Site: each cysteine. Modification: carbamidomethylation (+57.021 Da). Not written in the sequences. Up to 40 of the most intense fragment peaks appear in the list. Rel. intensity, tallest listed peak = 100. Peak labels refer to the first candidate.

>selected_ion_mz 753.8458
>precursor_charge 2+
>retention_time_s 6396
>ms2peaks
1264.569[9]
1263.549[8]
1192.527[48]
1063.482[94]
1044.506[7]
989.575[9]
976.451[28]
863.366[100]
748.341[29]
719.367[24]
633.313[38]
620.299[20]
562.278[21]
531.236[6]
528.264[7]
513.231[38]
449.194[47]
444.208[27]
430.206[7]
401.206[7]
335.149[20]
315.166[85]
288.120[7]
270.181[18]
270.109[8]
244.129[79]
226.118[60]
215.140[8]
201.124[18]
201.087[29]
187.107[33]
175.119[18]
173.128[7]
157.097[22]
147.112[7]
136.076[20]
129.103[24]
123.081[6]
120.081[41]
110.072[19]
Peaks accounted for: y1 (175.12), y2 (335.15), y3 (449.19), y4 (562.28), y5 (633.31), y6 (748.34), y7 (863.37), y8 (976.45), y9 (1063.48), y10 (1192.53), b2 (244.13), b3 (315.17), b4 (444.21), b5 (531.24), b2-18 (226.12), b5-18 (513.23), int(SI-28) (173.13), int(AE) (201.09), int(SI) (201.12), int(AES-18) (270.11), int(AES) (288.12), int(LAES) (401.21)
Top hit: [Carbamyl]-SLAESIDDALNCR
Estimated confidence: confident
Runners-up: none found
Modified residues: carbamylation on the N-terminus
Chemical formula: C59H99N19O25S
Calculated monoisotopic mass: 1505.6780 Da
Precursor error: -0.6 ppm
Bond coverage: 11 of 12
Protein's organism: Homo sapiens
Order taken from the database: S1-L2

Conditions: The specimen is from Homo sapiens. Experimental condition: strain: U2OS; treatment: hydroxyurea; time: 24 h; extract: His10-SUMO-2 conjugate purification (denaturing). Protein cleavage by trypsin. Acquired with HCD fragmentation.